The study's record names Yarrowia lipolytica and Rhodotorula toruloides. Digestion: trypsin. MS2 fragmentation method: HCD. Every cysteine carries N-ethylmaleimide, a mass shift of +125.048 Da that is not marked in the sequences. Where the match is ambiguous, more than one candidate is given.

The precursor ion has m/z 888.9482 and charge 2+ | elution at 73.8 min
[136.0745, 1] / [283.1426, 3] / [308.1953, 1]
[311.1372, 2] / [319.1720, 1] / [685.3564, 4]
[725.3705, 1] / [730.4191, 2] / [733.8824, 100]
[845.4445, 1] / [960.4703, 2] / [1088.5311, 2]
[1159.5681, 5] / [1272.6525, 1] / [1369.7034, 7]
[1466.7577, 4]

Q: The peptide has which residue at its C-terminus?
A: It is arginine (R).

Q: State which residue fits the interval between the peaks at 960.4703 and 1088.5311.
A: The peaks are 128.0608 apart, matching glutamine (Q) with residue mass 128.0586.

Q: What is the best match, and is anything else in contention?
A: YFPPIAQDDLNALGSR
Match probability: 99%

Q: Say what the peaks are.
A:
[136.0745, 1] [imm. Y] / [283.1426, 3] [a2] / [308.1953, 1] [internal PPI]
[311.1372, 2] [b2] / [319.1720, 1] [y3] / [685.3564, 4] [y13²⁺]
[725.3705, 1] [y14-NH3²⁺] / [730.4191, 2] [y7] / [733.8824, 100] [y14²⁺]
[845.4445, 1] [y8] / [960.4703, 2] [y9] / [1088.5311, 2] [y10]
[1159.5681, 5] [y11] / [1272.6525, 1] [y12] / [1369.7034, 7] [y13]
[1466.7577, 4] [y14]